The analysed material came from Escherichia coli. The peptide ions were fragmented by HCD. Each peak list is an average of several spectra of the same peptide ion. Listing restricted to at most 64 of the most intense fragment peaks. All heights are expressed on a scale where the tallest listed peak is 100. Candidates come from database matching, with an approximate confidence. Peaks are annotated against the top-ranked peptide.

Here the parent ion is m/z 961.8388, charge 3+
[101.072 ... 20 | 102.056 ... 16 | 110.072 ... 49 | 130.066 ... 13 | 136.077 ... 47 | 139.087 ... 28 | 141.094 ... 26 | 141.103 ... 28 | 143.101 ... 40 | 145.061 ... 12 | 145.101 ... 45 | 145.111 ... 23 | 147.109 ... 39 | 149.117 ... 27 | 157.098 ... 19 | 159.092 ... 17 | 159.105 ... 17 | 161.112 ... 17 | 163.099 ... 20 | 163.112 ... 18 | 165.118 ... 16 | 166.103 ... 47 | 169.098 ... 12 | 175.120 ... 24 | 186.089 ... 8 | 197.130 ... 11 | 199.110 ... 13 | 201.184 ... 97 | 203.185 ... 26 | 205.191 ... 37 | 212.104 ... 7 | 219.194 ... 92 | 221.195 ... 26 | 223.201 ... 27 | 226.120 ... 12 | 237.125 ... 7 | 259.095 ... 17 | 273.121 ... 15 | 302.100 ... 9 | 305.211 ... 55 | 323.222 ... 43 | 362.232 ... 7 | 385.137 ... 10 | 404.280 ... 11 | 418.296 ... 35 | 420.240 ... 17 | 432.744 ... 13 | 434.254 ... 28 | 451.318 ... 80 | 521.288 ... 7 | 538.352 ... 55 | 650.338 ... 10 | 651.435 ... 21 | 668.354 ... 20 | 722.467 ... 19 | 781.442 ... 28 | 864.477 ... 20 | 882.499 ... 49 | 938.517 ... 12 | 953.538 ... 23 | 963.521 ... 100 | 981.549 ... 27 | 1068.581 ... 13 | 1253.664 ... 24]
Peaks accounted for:
| m/z | ion |
|---|---|
| 451.318 | y1 |
| 538.352 | y2 |
| 651.435 | y3 |
| 722.467 | y4 |
| 953.538 | y6 |
| 434.254 | b1 |
| 521.288 | b2 |
| 668.354 | b3 |
| 781.442 | b4 |
| 882.499 | b5 |
| 981.549 | b6 |
| 1068.581 | b7 |
| 1253.664 | b9 |
| 432.744 | y5-H2O(2+) |
| 650.338 | b3-H2O |
| 864.477 | b5-H2O |
| 273.121 | internal-SGQ |
| 101.072 | immonium Q |
| 102.056 | immonium E |
| 136.077 | immonium Y |
| 305.211 | intact tag |
Leading candidate: [iTRAQ8plex]-ESFLTVSGQLNGETYAC[Carbamidomethyl]ALSK[iTRAQ8plex] (99%)
Modified residues: an iTRAQ 8-plex tag on the N-terminus, carbamidomethylation on C17 and an iTRAQ 8-plex tag on K21
Molecular formula: C112[13C]14H203N31[15N]2O41S
Calculated monoisotopic mass: 2882.4945 Da
Intensity explained: 34%
Bonds covered: 13 of 20
Protein match: Asparagine--tRNA ligase (asnS, P0A8M0)
Residues: 205-225
Stretches of unproven order: G8-Q9, L10-Y15, A16-C17